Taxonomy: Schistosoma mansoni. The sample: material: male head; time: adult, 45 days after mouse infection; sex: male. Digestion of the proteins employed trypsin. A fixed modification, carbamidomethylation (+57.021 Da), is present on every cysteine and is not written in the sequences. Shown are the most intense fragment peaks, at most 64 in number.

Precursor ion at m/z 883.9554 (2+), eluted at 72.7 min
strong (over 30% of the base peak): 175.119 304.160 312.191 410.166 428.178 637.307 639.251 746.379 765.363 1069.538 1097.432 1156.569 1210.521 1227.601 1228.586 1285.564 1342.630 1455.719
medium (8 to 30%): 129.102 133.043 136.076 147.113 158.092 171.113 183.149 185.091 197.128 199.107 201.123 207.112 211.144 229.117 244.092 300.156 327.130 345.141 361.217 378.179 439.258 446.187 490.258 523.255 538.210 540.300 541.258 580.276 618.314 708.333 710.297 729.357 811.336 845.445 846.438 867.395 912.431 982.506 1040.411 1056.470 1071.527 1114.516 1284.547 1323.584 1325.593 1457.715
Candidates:
1. TPILDASSHVQQEVSR (confident, 99%)
Mass error: +0.2 ppm
Intensity explained: 39%
Precursor neutral mass: 1765.896 Da
Stretches of unproven order: T1-P2, V14-S15
Fragment ions:
175.119 y1
361.217 y3
490.258 y4
618.314 y5
746.379 y6
845.445 y7
982.506 y8
1069.538 y9
1156.569 y10
1227.601 y11
1342.630 y12
1455.719 y13
199.107 b2
312.191 b3
540.300 b5
158.092 y1-NH3
729.357 y6-NH3
1325.593 y12-NH3
171.113 a2
300.156 internal LDA
439.258 internal PILD